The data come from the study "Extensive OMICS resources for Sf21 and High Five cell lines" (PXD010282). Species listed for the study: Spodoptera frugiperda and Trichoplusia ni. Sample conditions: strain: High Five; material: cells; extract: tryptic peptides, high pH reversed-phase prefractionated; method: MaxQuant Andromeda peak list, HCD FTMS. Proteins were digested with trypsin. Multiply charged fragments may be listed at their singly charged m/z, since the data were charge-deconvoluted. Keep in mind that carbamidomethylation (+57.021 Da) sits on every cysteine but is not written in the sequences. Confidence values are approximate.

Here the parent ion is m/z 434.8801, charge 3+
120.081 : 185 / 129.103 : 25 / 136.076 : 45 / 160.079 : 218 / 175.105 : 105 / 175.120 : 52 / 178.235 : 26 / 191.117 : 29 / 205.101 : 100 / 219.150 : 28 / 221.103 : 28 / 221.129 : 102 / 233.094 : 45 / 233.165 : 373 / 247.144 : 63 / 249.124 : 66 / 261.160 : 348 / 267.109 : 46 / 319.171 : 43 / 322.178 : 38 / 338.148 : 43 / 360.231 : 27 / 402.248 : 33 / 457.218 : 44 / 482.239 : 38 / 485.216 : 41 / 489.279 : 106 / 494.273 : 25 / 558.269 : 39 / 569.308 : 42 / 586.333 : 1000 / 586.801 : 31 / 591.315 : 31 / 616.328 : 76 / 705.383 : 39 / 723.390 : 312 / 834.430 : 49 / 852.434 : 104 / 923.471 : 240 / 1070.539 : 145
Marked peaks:
175.120,y1+
402.248,y4+
489.279,y5+
586.333,y6+
723.390,y7+
852.434,y8+
923.471,y9+
1070.539,y10+
233.094,b2+
569.308,y6-NH3+
705.383,y7-H2O+
834.430,y8-H2O+
205.101,a2+
221.129,internal-TF-CO
249.124,internal-TF
267.109,internal-EH
338.148,internal-AEH
485.216,internal-FAEH
120.081,immonium F
Likeliest peptide: MTFAEHPSGGLR (confident, 99%)
Formula: C56H87N17O17S
Bond coverage: 8 of 11
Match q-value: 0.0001
Protein: cyclin-dependent kinase (LOC113504602, A0A7E5WR15)
Protein positions: 792-803
Protein's organism: Trichoplusia ni
Observed mass: 1301.618 Da
Order not fixed by the main ion series: M1-T2, G9-L11